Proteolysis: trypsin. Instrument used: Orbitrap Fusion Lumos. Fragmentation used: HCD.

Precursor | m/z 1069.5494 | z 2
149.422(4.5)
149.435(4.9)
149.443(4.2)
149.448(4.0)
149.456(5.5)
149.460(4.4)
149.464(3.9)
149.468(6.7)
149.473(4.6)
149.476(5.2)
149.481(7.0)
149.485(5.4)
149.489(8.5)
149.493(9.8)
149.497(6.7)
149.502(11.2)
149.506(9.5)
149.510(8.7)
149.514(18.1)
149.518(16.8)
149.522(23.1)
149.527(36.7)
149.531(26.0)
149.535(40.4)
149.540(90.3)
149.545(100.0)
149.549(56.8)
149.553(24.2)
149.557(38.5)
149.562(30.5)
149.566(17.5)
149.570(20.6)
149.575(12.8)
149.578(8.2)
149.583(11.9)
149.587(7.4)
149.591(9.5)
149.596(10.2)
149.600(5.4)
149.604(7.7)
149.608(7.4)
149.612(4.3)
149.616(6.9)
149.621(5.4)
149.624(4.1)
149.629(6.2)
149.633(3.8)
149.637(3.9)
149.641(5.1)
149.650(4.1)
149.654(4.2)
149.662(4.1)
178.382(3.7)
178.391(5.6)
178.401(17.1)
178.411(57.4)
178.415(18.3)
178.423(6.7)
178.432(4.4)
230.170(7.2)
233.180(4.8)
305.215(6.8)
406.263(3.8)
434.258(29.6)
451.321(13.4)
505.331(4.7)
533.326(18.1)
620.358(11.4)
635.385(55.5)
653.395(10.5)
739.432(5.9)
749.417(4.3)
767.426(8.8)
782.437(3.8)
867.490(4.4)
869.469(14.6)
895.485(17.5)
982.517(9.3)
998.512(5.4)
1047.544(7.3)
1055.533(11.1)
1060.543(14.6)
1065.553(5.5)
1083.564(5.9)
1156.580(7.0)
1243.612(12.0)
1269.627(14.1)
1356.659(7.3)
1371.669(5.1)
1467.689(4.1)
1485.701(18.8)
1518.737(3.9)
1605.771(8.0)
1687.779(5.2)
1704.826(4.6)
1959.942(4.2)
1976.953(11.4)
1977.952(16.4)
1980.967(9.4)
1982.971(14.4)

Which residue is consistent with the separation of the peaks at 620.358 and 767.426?
The difference is 147.068, which corresponds to phenylalanine (F), residue mass 147.068.

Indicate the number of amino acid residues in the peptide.
A total of 13 residues.

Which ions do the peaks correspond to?
ion	m/z
intact tag	305.215
a(1)	406.263
b(1)	434.258
y(1)	451.321
a(2)	505.331
b(2)	533.326
b(3)	620.358
y(2)-H2O	635.385
y(2)	653.395
a(4)	739.432
b(4)-H2O	749.417
b(4)	767.426
y(3)	782.437
a(5)	867.490
y(4)	869.469
b(5)	895.485
b(6)	982.517
y(5)	998.512
y(6)	1055.533
precursor-H2O^2	1060.543
b(7)-H2O	1065.553
b(7)	1083.564
y(7)	1156.580
y(8)	1243.612
b(9)	1269.627
b(10)	1356.659
y(9)	1371.669
b(11)-H2O	1467.689
b(11)	1485.701
y(10)	1518.737
y(11)	1605.771
b(12)	1687.779
y(12)	1704.826

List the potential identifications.
[+304.2071]-EVSFQSTGESEW[+15.9949]K[+304.2071] (90%)

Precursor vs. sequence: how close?
Error +0.8 ppm vs. calculated m/z 1069.5485.

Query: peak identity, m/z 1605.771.
m/z 1605.771 = y(11); the last 11 residues (SFQSTGESEWK), charge 1+.

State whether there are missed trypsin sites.
None were missed.